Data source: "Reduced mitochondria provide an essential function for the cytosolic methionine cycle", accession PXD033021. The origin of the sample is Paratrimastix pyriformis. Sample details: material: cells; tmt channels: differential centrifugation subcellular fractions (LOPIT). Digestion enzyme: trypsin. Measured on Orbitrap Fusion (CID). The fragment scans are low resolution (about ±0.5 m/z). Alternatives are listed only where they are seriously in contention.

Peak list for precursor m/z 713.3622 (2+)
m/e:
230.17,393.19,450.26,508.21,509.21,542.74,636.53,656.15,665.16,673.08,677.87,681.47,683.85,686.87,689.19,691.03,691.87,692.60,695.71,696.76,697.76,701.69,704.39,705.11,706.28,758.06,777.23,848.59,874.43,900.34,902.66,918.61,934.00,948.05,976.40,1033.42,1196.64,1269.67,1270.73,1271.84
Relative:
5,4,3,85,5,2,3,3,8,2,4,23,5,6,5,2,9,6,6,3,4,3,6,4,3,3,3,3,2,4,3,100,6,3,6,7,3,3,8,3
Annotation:
mz,ion
450.26,y(4)
918.61,y(9)
1033.42,y(10)
393.19,b(1)
508.21,b(2)
706.28,b(4)
777.23,b(5)
976.40,b(7)
900.34,y(9)-H2O
704.39,parent-H2O(2+)
509.21,b(2) iso1
Proposed sequence: (tmt)-YDPTAAQTSSR [99%]
Modified residues: a TMT 6/10/11-plex tag on the N-terminus | Monoisotopic mass: 1424.7099 Da | Precursor mass error: -0.0 ppm | Matched intensity: 62% | Backbone bonds with an ion: 5 of 10 | Organism: Paratrimastix pyriformis